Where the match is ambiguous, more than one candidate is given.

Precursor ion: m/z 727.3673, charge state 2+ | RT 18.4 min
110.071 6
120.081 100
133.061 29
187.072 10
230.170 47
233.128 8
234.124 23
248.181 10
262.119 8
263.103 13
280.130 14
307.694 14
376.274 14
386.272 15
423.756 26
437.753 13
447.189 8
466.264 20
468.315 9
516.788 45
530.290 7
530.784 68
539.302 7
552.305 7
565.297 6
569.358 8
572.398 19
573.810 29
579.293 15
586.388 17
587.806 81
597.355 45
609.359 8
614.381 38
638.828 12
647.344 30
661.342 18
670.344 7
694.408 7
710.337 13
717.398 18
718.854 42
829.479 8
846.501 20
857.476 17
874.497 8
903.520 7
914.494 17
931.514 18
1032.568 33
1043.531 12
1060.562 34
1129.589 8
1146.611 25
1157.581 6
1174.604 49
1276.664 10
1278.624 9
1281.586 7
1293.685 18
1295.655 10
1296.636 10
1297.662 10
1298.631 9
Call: [TMT6plex]-RVEPYGENFN - 0.99
Chemical formula: C62[13C]4H97N16[15N]O20
Monoisotopic mass: 1452.7200 Da
Intensity explained: 67%
Bond coverage: 7 of 9
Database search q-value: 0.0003
Protein match: Apolipoprotein A-IV (APOA4, P06727)
Residues: 306-315
Observed mass: 1452.720 Da
Peptide ends: one end was not made by the enzyme
What each peak is: 120.08 imm F | 133.06 y1 | 187.07 internal-GE | 230.17 whole tag | 262.12 y2-H2O | 263.10 y2-NH3 | 280.13 y2 | 386.27 b1 | 437.75 b5^2 | 447.19 internal-EPYG | 466.26 b6^2 | 468.32 b2-NH3 | 530.78 b7^2 | 579.29 b8-NH3^2 | 586.39 a3 | 587.81 b8^2 | 597.36 b3-NH3 | 614.38 b3 | 661.34 b9^2 | 694.41 b4-NH3 | 718.85 precursor-NH3^2 | 846.50 a5 | 857.48 b5-NH3 | 874.50 b5 | 903.52 a6 | 914.49 b6-NH3 | 931.51 b6 | 1032.57 a7 | 1043.53 b7-NH3 | 1060.56 b7 | 1146.61 a8 | 1157.58 b8-NH3 | 1174.60 b8

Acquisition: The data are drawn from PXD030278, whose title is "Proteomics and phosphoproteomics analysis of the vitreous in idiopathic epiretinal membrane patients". Sample: Homo sapiens. The protease used was trypsin. Instrument and fragmentation method: Orbitrap Exploris 480, HCD.